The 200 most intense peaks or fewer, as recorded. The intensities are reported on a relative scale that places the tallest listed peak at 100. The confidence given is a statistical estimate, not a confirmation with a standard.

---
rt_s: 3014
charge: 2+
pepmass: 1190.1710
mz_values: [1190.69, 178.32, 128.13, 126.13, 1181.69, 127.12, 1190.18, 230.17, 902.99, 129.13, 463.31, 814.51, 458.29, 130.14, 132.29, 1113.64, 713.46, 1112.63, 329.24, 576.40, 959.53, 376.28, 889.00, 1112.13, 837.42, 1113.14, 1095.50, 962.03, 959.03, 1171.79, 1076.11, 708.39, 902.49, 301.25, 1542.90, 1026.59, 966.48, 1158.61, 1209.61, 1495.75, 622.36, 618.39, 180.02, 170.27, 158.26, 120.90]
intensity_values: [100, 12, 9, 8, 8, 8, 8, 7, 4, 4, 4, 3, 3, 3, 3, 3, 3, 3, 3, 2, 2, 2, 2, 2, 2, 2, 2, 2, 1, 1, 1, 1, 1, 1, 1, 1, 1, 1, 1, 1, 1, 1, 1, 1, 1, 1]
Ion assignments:
376.28	y1
463.31	y2
576.40	y3
713.46	y4
814.51	y5
1171.79	y6
1542.90	y9
329.24	b1
458.29	b2
708.39	b4
837.42	b5
966.48	b6
1095.50	b7
902.49	b11++
959.03	b12++
301.25	a1
1181.69	parent-NH3++
1190.18	parent++
230.17	tag ion
126.13	tag reporter
127.12	tag reporter
128.13	tag reporter
129.13	tag reporter
130.14	tag reporter
959.53	b12++ isotope
Suggested sequence: (tmt)-VEYSEEELK(tmt)THISK(tmt), probability 99%
Modifications: a TMT 6/10/11-plex tag on the N-terminus, a TMT 6/10/11-plex tag on K9 and a TMT 6/10/11-plex tag on K14
Molecular formula: C98[13C]12H178N21[15N]3O33
Theoretical neutral mass: 2378.3302 Da
Cleavages seen: 12 of 13
Protein: X-ray repair cross-complementing protein 6 (XRCC6, P12956)
Protein positions: 557-570

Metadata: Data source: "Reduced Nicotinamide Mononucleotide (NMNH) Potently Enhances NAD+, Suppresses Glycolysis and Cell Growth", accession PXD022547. The sample material stems from Homo sapiens. Experimental condition: material: cultured cells. Proteolysis was carried out with trypsin. Spectra from Orbitrap Fusion Lumos, fragmentation method HCD.